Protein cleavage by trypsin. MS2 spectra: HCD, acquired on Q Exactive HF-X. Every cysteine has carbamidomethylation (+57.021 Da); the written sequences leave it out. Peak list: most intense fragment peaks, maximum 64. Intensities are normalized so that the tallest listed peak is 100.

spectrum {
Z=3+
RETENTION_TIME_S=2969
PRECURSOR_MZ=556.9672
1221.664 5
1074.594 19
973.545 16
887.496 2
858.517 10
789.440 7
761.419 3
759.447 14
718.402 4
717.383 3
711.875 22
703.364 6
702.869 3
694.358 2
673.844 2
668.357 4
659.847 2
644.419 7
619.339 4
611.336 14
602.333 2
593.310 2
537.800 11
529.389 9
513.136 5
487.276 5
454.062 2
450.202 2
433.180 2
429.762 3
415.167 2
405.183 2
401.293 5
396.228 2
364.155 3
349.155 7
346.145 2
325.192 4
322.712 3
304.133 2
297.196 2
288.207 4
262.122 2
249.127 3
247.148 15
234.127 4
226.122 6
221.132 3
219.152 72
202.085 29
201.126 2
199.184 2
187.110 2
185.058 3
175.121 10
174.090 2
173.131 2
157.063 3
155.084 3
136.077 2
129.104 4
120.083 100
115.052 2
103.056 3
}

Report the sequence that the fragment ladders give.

At charge 3+, a precursor m/z of 556.9672 gives a neutral mass of 1667.880 Da.

y series, read from the C-terminus, beginning at water plus a proton (19.018):
y1 175.121: +156.103 = R
y2 288.207: +113.086 = L/I
y3 401.293: +113.086 = L/I
y4 529.389: +128.096 = K
y5 644.419: +115.030 = D
y6 759.447: +115.028 = D
y7 858.517: +99.070 = V
y8 973.545: +115.028 = D
y9 1074.594: +101.049 = T
y10 1221.664: +147.070 = F
MH+ exceeds the last y ion by 447.22, corresponding to a stretch of undetermined residues

That gives (447.22 Da)FTDVDDKLLR; these steps do not settle the rest. Read L as L or I.

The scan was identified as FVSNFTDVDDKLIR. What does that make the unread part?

447.22 = FVSN (calculated 447.212)
Calculated mass 1667.852 Da; observed 1667.880 Da.

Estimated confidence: secure, 99%
What each peak is:
y1	175.121
y2	288.207
y3	401.293
y4	529.389
y5	644.419
y5++	322.712
y6	759.447
y7	858.517
y7++	429.762
y8	973.545
y8++	487.276
y9	1074.594
y9++	537.800
y10	1221.664
y10++	611.336
y11++	668.357
y12++	711.875
b2	247.148
y10-H2O++	602.333
y11-NH3++	659.847
y12-H2O++	702.869
y12-NH3++	703.364
a2	219.152
internal SN-CO	174.090
internal VS	187.110
internal SN	202.085
internal FT-CO	221.132
internal NF-CO	234.127
internal FT	249.127
internal NF	262.122
internal FTD-H2O	346.145
internal SNF	349.155
internal FTD	364.155
internal SNFT	450.202
F immonium	120.083